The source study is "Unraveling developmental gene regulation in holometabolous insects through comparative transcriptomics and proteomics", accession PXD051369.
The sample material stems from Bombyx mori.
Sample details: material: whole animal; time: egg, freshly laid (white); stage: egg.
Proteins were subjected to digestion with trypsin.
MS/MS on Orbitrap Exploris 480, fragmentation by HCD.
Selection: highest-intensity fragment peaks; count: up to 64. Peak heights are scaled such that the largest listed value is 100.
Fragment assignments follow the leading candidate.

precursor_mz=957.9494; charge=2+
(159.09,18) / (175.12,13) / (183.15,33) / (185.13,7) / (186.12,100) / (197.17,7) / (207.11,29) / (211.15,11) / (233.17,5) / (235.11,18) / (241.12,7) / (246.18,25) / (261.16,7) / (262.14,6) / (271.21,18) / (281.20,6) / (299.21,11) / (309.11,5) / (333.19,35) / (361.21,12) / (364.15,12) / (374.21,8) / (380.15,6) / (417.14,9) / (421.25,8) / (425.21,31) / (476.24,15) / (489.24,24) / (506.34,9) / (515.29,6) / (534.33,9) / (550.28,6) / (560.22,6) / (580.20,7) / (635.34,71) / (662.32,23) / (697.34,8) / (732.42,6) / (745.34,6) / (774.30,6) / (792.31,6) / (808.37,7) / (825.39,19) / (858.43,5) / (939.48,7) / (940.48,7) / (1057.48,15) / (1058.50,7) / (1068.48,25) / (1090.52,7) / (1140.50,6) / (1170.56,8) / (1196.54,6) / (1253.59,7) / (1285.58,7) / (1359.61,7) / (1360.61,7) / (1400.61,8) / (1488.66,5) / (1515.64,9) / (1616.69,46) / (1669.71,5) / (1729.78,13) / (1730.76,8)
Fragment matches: y2+ 246.18, y3+ 361.21, y4+ 476.24, y5+ 662.32, y6+ 825.39, y8+ 1057.48, y9+ 1170.56, y10+ 1285.58, y11+ 1400.61, y12+ 1515.64, y13+ 1616.69, y14+ 1729.78, b2+ 299.21, b4+ 515.29, b6+ 745.34, b7+ 858.43, b9+ 1090.52, b10+ 1253.59, b13+ 1669.71, y6-NH3+ 808.37, b2-H2O+ 281.20, a2+ 271.21, int. WDD 417.14, int. YWDD 580.20, immonium W 159.09
Hits:
  K(+57.02)ITDDDLTMYWDDVK (prob. 75%)
  (+57.02)-KITDDDLTMYWDDVK (prob. 15%)
The doubt is over which residue is modified.
Precursor neutral mass: 1913.884 Da